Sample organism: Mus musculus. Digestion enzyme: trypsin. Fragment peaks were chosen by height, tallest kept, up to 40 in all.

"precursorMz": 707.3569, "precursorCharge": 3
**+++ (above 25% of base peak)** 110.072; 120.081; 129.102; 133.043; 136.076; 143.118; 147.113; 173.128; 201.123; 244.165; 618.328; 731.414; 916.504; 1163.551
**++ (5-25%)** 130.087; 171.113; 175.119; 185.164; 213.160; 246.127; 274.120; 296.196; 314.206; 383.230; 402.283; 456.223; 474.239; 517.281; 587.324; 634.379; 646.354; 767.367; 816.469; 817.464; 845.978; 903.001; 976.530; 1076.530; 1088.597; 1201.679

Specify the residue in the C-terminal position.
Lysine, K.

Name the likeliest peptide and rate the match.
SLLC(cam)LPSSVSC(cam)GQITC(cam)IPK
Estimated confidence: 99%

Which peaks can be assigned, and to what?
244.165: y2; 201.123: b2; 618.328: y5; 173.128: a2; 129.102: y1-H2O; 916.504: y8; 731.414: y6; 1163.551: y10; 147.113: y1; 133.043: immonium C(cam); 274.120: internal LC(cam); 314.206: b3; 587.324: b5; 474.239: b4; 1076.530: y9; 767.367: y14(2+); 456.223: b4-H2O; 130.087: y1-NH3; 517.281: y4; 296.196: b3-H2O; 246.127: internal LC(cam)-CO

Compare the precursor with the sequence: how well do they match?
That is an error of +0.6 ppm, since the calculated m/z is 707.3565.